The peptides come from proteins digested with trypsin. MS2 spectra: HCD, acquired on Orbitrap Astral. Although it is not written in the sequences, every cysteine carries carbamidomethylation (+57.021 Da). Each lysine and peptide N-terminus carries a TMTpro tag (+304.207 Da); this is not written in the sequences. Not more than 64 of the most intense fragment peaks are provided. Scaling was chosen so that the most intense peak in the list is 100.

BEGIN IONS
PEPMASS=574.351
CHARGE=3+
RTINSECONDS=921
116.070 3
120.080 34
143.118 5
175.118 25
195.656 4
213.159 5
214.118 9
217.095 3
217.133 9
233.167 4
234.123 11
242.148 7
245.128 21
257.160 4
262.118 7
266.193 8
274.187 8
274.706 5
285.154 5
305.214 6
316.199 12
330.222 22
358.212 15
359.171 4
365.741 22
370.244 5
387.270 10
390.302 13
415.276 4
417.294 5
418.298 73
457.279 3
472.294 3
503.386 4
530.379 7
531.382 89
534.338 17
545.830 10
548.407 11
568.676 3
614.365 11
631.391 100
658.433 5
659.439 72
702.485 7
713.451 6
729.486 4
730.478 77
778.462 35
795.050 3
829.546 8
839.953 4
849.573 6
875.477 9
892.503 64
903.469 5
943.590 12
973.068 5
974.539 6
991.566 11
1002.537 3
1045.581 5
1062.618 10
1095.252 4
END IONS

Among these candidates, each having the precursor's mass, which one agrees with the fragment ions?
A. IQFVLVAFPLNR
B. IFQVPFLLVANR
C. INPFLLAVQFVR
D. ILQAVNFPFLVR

Best fit: D

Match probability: 99%
Fragment annotation:
| m/z | ion |
|---|---|
| 120.080 | immonium F |
| 175.118 | y1 |
| 213.159 | internal LV |
| 214.118 | internal VN |
| 217.133 | internal FP-CO |
| 234.123 | internal NF-CO |
| 242.148 | internal LQ |
| 245.128 | internal FP |
| 257.160 | y2-NH3 |
| 262.118 | internal NF |
| 274.187 | y2 |
| 285.154 | internal AVN |
| 305.214 | cleaved tag |
| 316.199 | y5^2+ |
| 358.212 | internal PFL |
| 359.171 | internal NFP |
| 370.244 | y3-NH3 |
| 387.270 | y3 |
| 390.302 | a1 |
| 418.298 | b1 |
| 457.279 | internal PFLV |
| 503.386 | a2 |
| 531.382 | b2 |
| 534.338 | y4 |
| 568.676 | precursor-NH3^3+ |
| 614.365 | y5-NH3 |
| 631.391 | y5 |
| 659.439 | b3 |
| 702.485 | a4 |
| 713.451 | b4-NH3 |
| 730.478 | b4 |
| 778.462 | y6 |
| 829.546 | b5 |
| 875.477 | y7-NH3 |
| 892.503 | y7 |
| 943.590 | b6 |
| 974.539 | y8-NH3 |
| 991.566 | y8 |
| 1045.581 | y9-NH3 |
| 1062.618 | y9 |